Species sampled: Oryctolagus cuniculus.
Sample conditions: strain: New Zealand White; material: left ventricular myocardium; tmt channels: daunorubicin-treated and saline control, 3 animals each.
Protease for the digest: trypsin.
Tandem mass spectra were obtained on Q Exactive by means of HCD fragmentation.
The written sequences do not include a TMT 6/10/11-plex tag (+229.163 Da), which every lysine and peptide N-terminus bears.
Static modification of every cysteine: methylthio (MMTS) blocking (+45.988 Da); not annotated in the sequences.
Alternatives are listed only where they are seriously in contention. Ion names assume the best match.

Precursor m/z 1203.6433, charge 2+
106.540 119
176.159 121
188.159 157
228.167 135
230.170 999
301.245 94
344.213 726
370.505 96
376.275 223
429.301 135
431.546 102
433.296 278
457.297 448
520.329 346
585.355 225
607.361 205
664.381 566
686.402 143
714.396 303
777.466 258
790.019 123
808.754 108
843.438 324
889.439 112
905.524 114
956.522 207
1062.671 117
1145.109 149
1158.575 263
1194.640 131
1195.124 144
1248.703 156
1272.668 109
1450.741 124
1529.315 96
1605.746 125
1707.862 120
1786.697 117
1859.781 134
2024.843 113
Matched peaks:
y1 +K 376.275
y2 +G 433.296
y3 +S 520.329
y4 +S 607.361
y5 +G 664.381
y6 +L 777.466
y7 +Q 905.524
y10 +LTE 1248.703
b1 +N 344.213
b2 +L 457.297
b3 +Q 585.355
b4 +E 714.396
b5 +E 843.438
b6 +I 956.522
b8 +SD 1158.575
a2 429.301
a4 686.402
prec-H2O²⁺ 1194.640
prec-NH3²⁺ 1195.124
cleaved tag 230.170
Sequences that fit:
* NLQEEISDLTEQLGSSGK - 99%
Modified residues: only the fixed ones
Molecular formula: C96[13C]8H174N24[15N]2O38
Monoisotopic mass: 2405.2691 Da
Error: +1.2 ppm
Cleavages seen: 14 of 17
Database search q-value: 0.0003
Protein's organism: Oryctolagus cuniculus
Measured neutral mass: 2405.272 Da
Order not fixed by the main ion series: S7-D8, L9-E11